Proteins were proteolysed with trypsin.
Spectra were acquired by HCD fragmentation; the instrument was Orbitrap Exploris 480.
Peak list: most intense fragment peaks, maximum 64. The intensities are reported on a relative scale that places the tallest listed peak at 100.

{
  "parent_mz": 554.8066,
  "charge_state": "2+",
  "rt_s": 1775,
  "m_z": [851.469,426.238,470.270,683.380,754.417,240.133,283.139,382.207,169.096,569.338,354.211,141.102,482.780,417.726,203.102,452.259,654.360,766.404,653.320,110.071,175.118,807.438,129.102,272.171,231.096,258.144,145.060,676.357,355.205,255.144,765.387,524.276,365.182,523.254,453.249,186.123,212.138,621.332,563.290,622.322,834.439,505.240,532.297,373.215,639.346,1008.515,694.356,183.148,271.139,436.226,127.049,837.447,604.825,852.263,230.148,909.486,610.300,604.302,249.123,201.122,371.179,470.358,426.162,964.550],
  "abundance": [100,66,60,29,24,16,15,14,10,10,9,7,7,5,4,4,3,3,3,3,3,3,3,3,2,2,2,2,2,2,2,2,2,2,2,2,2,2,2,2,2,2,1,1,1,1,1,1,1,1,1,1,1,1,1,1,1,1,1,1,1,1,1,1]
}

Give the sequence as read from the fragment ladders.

Precursor m/z 554.8066, charge 2+, neutral mass 1107.599 Da.

Reading the y ions from the C-terminus, with water plus a proton (19.018) as the start:
y1 175.118: +156.100 = R
y2 272.171: +97.053 = P
y3 373.215: +101.044 = T
y4 470.270: +97.055 = P
y5 569.338: +99.068 = V
y6 683.380: +114.042 = N
y7 754.417: +71.037 = A
y8 851.469: +97.052 = P
y9 964.550: +113.081 = L/I
Gap between the last y ion and the whole peptide (MH+): 144.06 = a gap that fits G + S (order open)

From the N-terminus, the b series, with one proton (1.007) as its origin:
b2 145.060: +144.053 = a gap that fits G + S (order open)
b3 258.144: +113.084 = L/I
b5 426.238: +168.094 = a gap that fits A + P (order open)
b7 639.346: +213.108 = a gap that fits G + R, or N + V (order open)
b9 837.447: +198.101 = a gap that fits P + T (order open)
From the last b ion up to MH+ less water: 253.15 = a gap that fits P + R (order open)

From these steps alone: <144.053>LPANVPTPR. L stands for leucine or isoleucine, which have the same mass.

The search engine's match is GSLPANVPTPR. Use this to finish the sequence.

GS accounts for the 144.053 gap (calc. 144.053).
The whole peptide comes to 1107.604 Da, against 1107.599 measured.

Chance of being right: 0.99
Marked peaks: y8 (851.469); b5 (426.238); y4 (470.270); y6 (683.380); y7 (754.417); b3-H2O (240.133); int. PAN (283.139); int. PANV (382.207); int. PA (169.096); y5 (569.338); int. PA-CO (141.102); y9^2+ (482.780); y8-NH3^2+ (417.726); y4-H2O (452.259); y1 (175.118); y2 (272.171); b3 (258.144); b2 (145.060); y3-H2O (355.205); y2-NH3 (255.144); b6-NH3 (523.254); y4-NH3 (453.249); b7-H2O (621.332); b7-NH3 (622.322); y8-NH3 (834.439); y3 (373.215); b7 (639.346); b2-H2O (127.049); b9 (837.447); a3 (230.148); int. SL (201.122); y9 (964.550)